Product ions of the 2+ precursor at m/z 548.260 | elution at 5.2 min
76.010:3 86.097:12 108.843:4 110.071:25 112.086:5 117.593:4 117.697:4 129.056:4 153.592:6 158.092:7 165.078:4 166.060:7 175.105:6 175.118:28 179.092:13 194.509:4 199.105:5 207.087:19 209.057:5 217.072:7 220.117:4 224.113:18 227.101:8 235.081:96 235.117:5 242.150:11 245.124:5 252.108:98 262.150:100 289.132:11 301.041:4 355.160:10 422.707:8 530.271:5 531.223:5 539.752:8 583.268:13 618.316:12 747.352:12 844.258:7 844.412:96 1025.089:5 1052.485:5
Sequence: NHPEQLDSR (confidence 99%)
Mods: none | Molecular formula: C44H70N16O17 | Theoretical neutral mass: 1094.5105 Da | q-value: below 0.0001 | Neutral mass: 1094.505 Da
Explained peaks:
86.097 L/I immonium
110.071 H immonium
112.086 R-NH3 immonium
158.092 y(1)-NH3
175.118 y(1)
199.105 int(PE-CO)
224.113 a(2)
227.101 int(PE)
235.081 b(2)-NH3
235.117 int(HP)
242.150 int(QL)
245.124 y(2)-NH3
252.108 b(2)
262.150 y(2)
355.160 int(PEQ)
422.707 y(7)²⁺
539.752 precursor-NH3²⁺
583.268 int(PEQLD)
618.316 y(5)
747.352 y(6)
844.412 y(7)

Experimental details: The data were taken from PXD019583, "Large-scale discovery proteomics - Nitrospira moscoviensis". Organism of origin: Nitrospira moscoviensis. Experimental condition: run type: fraction series; strain: M-1; genome: NZ_CP011801.1; material: cells; medium: NOB mineral salts medium with nitrite; setting: membrane bioreactor, steady state; extract: soluble protein fraction, high pH reversed-phase fractionated; fraction: high pH fraction 8. Proteins were digested with trypsin. Measurements were performed with Q Exactive as the instrument.